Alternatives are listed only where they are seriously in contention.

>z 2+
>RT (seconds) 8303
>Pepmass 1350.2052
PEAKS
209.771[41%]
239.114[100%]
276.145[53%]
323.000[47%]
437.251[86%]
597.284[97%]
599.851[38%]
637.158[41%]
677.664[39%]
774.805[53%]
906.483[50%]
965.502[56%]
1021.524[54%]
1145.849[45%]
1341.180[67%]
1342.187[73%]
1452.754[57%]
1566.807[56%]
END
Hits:
* HTVVC[Carbamidomethyl]PVIDIISADTLAYSSSPVVR, probability 0.90
PTMs: carbamidomethylation on C5
Monoisotopic mass: 2698.4000 Da
Share of listed intensity explained: 54%
Bonds covered: 7 of 24
Organism: Homo sapiens
Precursor neutral mass: 2698.396 Da
Residues the ladder does not order: H1-T2, P6-I8, S12-L16, A17-R25
Fragment assignments: y9 (965.50), y14 (1452.75), b2 (239.11), b4 (437.25), b5 (597.28), b8 (906.48), b9 (1021.52), parent-H2O++ (1341.18)

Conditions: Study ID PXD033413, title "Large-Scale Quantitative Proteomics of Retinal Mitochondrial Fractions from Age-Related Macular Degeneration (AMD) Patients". The material is from Homo sapiens. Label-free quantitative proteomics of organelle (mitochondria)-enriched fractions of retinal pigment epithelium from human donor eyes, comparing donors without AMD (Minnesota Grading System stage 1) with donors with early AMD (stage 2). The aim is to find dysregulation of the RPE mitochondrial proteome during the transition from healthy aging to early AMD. Sample details: material: retinal pigment epithelium, organelle-enriched fraction; clinical group: early AMD (Minnesota Grading System stage 2). Cleaved with trypsin. The spectra were recorded on Orbitrap Fusion Lumos.